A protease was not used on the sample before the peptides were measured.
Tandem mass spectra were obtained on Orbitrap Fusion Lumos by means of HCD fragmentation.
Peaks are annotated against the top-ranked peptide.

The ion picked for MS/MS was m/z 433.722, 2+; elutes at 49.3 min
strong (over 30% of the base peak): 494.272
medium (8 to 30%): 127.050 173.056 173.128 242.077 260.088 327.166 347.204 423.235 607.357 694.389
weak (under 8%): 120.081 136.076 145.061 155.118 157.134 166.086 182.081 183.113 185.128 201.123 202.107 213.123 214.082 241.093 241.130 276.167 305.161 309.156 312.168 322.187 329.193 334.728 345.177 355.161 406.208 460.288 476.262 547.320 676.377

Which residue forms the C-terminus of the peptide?
Residue: phenylalanine (F).

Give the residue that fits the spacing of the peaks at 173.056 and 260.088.
The two peaks differ by 87.032; this matches serine (S), residue mass 87.032.

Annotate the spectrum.
166.09 -> y1 | 322.19 -> y2 | 423.24 -> y3 | 494.27 -> y4 | 607.36 -> y5 | 694.39 -> y6 | 173.06 -> b2 | 260.09 -> b3 | 305.16 -> y2-NH3 | 406.21 -> y3-NH3 | 476.26 -> y4-H2O | 676.38 -> y6-H2O | 242.08 -> b3-H2O | 355.16 -> b4-H2O | 145.06 -> a2 | 157.13 -> internal LA-CO | 173.13 -> internal SL-CO | 183.11 -> internal SL-H2O | 185.13 -> internal LA | 201.12 -> internal SL | 329.19 -> internal ATR | 120.08 -> imm F

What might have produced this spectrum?
GDSLATRF
How sure: confident

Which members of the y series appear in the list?
y1, y2, y3, y4, y5 and y6.

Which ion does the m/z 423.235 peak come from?
Peak m/z 423.235 -> y3: the last 3 residues (TRF), charge 1+.